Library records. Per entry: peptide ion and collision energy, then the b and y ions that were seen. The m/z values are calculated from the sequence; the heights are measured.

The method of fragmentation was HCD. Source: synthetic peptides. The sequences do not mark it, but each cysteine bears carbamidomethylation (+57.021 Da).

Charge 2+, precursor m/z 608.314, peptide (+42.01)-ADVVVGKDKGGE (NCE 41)
888.479:0.07 y_9+
789.410:0.17 y_8+
690.342:0.27 y_7+
633.320:0.07 y_6+
505.225:0.23 y_5+
444.743:0.02 y_9++
427.219:0.11 b_4+
395.209:0.07 y_8++
390.198:0.38 y_4+
345.674:0.05 y_7++
328.150:1.00 b_3+
262.103:0.01 y_3+
229.082:0.61 b_2+
205.082:0.03 y_2+
148.060:0.07 y_1+

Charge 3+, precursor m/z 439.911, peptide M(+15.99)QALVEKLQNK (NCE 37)
971.588:0.03 y_8+
858.504:0.28 y_7+
759.436:0.64 y_6+
630.393:0.58 y_5+
559.291:0.03 b_5+
521.816:0.04 y_9++
502.298:1.00 y_4+
486.298:0.13 y_8++
465.260:0.03 b_8++
460.222:0.17 b_4+
429.756:0.28 y_7++
389.214:0.41 y_3+
380.222:0.10 y_6++
347.138:0.64 b_3+
315.700:0.14 y_5++
276.101:0.43 b_2+
261.156:0.80 y_2+
251.653:0.03 y_4++
195.111:0.16 y_3++
147.113:0.35 y_1+

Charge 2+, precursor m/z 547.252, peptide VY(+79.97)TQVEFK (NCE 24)
994.428:0.56 y_7+
947.391:0.03 b_7+
800.323:0.13 b_6+
751.398:1.00 y_6+
671.280:0.15 b_5+
650.351:0.13 y_5+
572.212:0.19 b_4+
522.292:0.16 y_4+
444.153:0.13 b_3+
423.224:0.22 y_3+
343.105:0.85 b_2+
294.181:0.48 y_2+
147.113:0.15 y_1+

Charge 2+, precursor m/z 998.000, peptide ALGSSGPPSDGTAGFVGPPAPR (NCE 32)
1810.872:0.01 y_20+
1666.818:0.04 y_18+
1579.786:0.10 y_17+
1522.765:0.18 y_16+
1425.712:0.36 y_15+
1328.659:0.12 y_14+
1241.627:0.12 y_13+
1126.600:0.33 y_12+
1069.579:0.06 y_11+
968.531:0.16 y_10+
897.494:0.20 y_9+
869.400:0.02 b_10+
840.473:0.05 y_8+
790.397:0.05 y_17++
761.886:1.00 y_16++
713.360:0.09 y_15++
693.404:0.14 y_7+
594.336:0.40 y_6+
537.314:0.21 y_5+
473.235:0.02 b_6+
440.262:0.04 y_4+
343.209:0.02 y_3+
329.182:0.02 b_4+
272.172:0.10 y_2+
242.150:0.04 b_3+
185.128:0.07 b_2+
175.119:0.01 y_1+

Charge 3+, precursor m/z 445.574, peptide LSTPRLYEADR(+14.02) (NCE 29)
780.389:0.03 y_6+
667.305:0.03 y_5+
611.315:1.00 y_10++
567.799:0.42 y_9++
517.275:0.39 y_8++
504.241:0.04 y_4+
468.749:0.02 y_7++
375.199:0.06 y_3+
201.123:0.06 b_2+
189.135:0.10 y_1+

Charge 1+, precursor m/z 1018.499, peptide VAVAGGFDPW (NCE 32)
717.357:0.15 b_8+
602.330:0.06 b_7+
455.261:0.06 b_6+
417.177:0.17 y_3+
341.218:0.10 b_4+
302.150:1.00 y_2+
270.181:0.22 b_3+
205.097:0.07 y_1+
171.113:0.14 b_2+